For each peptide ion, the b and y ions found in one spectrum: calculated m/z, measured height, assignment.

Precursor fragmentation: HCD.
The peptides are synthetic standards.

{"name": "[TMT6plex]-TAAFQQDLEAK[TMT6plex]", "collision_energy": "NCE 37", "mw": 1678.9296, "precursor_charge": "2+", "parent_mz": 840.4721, "mz_values": [1349.726, 1304.668, 1278.689, 1233.631, 1207.652, 1104.589, 1060.584, 991.505, 932.525, 876.478, 804.466, 748.419, 689.440, 620.361, 576.355, 473.292, 447.313, 402.255, 376.276, 331.218], "intensity_values": [80, 60, 90, 160, 120, 120, 120, 520, 170, 140, 250, 330, 600, 500, 350, 1000, 800, 790, 630, 610], "assignment": ["y10", "b10", "y9", "b9", "y8", "b8", "y7", "b7", "y6", "b6", "y5", "b5", "y4", "b4", "y3", "b3", "y2", "b2", "y1", "b1"]}

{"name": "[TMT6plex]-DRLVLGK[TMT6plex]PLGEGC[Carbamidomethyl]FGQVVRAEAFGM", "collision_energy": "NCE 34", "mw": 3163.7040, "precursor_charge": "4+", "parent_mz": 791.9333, "mz_values": [1311.651, 1192.680, 1164.583, 1143.146, 1107.562, 1093.611, 1029.582, 1005.892, 986.884, 979.503, 937.862, 927.537, 914.183, 880.435, 847.522, 819.011, 781.366, 762.433, 729.410, 725.979, 686.724, 667.717, 620.911, 618.694, 565.350, 546.343, 354.148, 345.197, 251.153, 207.080, 150.058], "intensity_values": [71, 71, 286, 89, 107, 161, 125, 232, 393, 303, 804, 143, 1000, 303, 232, 250, 125, 125, 375, 89, 232, 250, 303, 447, 107, 179, 89, 143, 89, 589, 625], "assignment": ["y12", "b18^2+", "y11", "b17^2+", "y10", "b16^2+", "b15^2+", "b24^3+", "b23^3+", "y9", "b22^3+", "b13^2+", "b21^3+", "y8", "b12^2+", "b11^2+", "y7", "b17^3+", "b16^3+", "b9^2+", "b15^3+", "b14^3+", "b7^2+", "b13^3+", "b12^3+", "b11^3+", "y3", "b1", "b2^2+", "y2", "y1"]}

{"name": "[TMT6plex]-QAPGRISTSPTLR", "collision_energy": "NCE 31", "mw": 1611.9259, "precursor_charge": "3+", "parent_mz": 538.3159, "mz_values": [874.499, 761.415, 719.914, 674.383, 663.372, 628.359, 592.841, 583.340, 573.336, 564.322, 520.806, 515.804, 486.303, 470.282, 429.266, 426.766, 389.251, 370.224, 358.229, 288.203, 287.171, 243.655, 175.119], "intensity_values": [430, 460, 820, 250, 1000, 340, 200, 70, 240, 480, 70, 40, 250, 40, 460, 30, 20, 670, 210, 60, 20, 50, 880], "assignment": ["y8", "y7", "b12^2+", "y6", "b11^2+", "y12^2+", "y11^2+", "b4", "y5", "b9^2+", "b8^2+", "y9^2+", "y4", "b7^2+", "b2", "b6^2+", "y3", "b5^2+", "b1", "y2", "y5^2+", "y4^2+", "y1"]}

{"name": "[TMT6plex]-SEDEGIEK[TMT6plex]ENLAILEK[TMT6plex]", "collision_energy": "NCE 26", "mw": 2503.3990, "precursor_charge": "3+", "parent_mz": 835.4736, "mz_values": [1158.693, 1094.609, 1065.073, 1030.088, 1029.651, 1000.551, 989.462, 972.575, 944.009, 915.608, 908.053, 887.467, 860.420, 851.949, 823.000, 802.524, 795.407, 758.479, 738.385, 731.486, 690.314, 673.864, 618.402, 561.272, 505.318, 446.245, 376.276, 317.202], "intensity_values": [80, 60, 400, 100, 260, 420, 200, 870, 890, 140, 340, 1000, 140, 980, 180, 630, 550, 480, 500, 560, 210, 220, 750, 960, 440, 160, 600, 90], "assignment": ["y8", "y15^2+", "b15^2+", "y14^2+", "y7", "b14^2+", "b7", "y13^2+", "b13^2+", "y6", "y12^2+", "b12^2+", "b6", "b11^2+", "y10^2+", "y5", "b10^2+", "y9^2+", "b9^2+", "y4", "b4", "b8^2+", "y3", "b3", "y2", "b2", "y1", "b1"]}

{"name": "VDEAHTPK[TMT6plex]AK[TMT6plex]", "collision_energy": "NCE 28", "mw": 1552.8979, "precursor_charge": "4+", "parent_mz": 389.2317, "mz_values": [605.887, 570.369, 501.839, 485.617, 451.315, 447.275, 404.261, 402.789, 380.582, 376.276, 301.213, 215.103], "intensity_values": [20, 70, 330, 1000, 860, 100, 60, 40, 110, 70, 20, 40], "assignment": ["y7^2+", "y6^2+", "y5^2+", "y9^3+", "y4^2+", "y8^3+", "y7^3+", "y3^2+", "y6^3+", "y1", "y4^3+", "b2"]}

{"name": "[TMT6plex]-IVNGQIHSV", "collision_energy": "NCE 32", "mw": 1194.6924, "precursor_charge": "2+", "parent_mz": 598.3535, "mz_values": [991.589, 854.530, 754.384, 741.446, 640.341, 613.387, 556.366, 539.814, 496.298, 455.261, 442.323, 343.254, 342.177, 205.118], "intensity_values": [10, 1000, 10, 930, 10, 80, 70, 510, 760, 50, 110, 130, 570, 40], "assignment": ["b7", "b6", "y7", "b5", "y6", "b4", "b3", "b8^2+", "b7^2+", "y4", "b2", "b1", "y3", "y2"]}